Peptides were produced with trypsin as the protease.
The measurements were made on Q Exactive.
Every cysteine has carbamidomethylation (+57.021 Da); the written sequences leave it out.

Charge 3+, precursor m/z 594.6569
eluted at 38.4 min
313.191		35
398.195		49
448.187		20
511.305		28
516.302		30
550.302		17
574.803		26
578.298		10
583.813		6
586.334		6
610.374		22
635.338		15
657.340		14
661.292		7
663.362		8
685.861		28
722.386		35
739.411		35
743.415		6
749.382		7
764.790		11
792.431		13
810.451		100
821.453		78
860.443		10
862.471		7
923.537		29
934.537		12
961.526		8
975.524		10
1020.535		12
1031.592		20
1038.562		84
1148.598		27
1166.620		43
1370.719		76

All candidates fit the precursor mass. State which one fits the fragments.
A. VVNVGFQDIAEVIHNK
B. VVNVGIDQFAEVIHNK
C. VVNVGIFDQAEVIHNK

VVNVGFQDIAEVIHNK, candidate A. For the b and y ions, the match counts are 12 for A, 8 for B and 8 for C.

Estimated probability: 0.99
What each peak is: 810.451 -> y7, 1038.562 -> y9, 1370.719 -> y12, 1166.620 -> y10, 739.411 -> y6, 313.191 -> b3, 722.386 -> y6-NH3, 923.537 -> y8, 511.305 -> y4, 685.861 -> y12 2+, 1148.598 -> y10-H2O, 574.803 -> y10-H2O 2+, 610.374 -> y5, 448.187 -> int GFQD, 657.340 -> y11 2+, 792.431 -> y7-H2O, 1020.535 -> y9-H2O, 583.813 -> y10 2+